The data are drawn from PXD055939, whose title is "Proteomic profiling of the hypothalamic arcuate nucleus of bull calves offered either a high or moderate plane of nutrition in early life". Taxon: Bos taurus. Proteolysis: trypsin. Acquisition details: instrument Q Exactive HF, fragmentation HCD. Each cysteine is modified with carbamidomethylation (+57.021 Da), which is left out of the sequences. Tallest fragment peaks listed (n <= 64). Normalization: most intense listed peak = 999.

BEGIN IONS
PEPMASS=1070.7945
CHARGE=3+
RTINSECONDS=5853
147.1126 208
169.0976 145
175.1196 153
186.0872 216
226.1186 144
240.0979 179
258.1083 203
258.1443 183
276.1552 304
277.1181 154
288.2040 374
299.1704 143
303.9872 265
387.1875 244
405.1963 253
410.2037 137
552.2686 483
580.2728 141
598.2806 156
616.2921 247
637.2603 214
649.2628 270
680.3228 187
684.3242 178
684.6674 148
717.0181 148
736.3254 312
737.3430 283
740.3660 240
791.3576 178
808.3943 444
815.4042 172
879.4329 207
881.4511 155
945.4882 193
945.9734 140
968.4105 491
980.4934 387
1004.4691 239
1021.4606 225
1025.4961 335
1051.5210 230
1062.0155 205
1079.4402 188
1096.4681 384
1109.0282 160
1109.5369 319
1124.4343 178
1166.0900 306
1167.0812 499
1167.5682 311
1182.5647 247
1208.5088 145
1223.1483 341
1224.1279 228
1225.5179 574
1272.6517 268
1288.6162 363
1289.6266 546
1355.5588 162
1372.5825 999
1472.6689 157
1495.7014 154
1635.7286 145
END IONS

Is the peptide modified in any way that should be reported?
No modifications to list.

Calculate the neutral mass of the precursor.
3209.362 Da, from (m/z − 1.00728) × 3.

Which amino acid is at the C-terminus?
It is lysine (K).

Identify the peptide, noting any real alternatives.
ELGQSTPQYMESMEQVFEQCQQFEEK
Posterior probability: 0.99
Alternatives: n/a

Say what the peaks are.
147.1126  y1
276.1552  y2
405.1963  y3
552.2686  y4
680.3228  y5
808.3943  y6
968.4105  y7
1096.4681  y8
1225.5179  y9
1372.5825  y10
736.3254  y11++
616.2921  b6
1004.4691  b9
258.1443  y2-H2O
387.1875  y3-H2O
791.3576  y6-NH3
1079.4402  y8-NH3
1355.5588  y10-NH3
410.2037  b4-H2O
598.2806  b6-H2O
299.1704  int(LGQ)
649.2628  int(PQYME)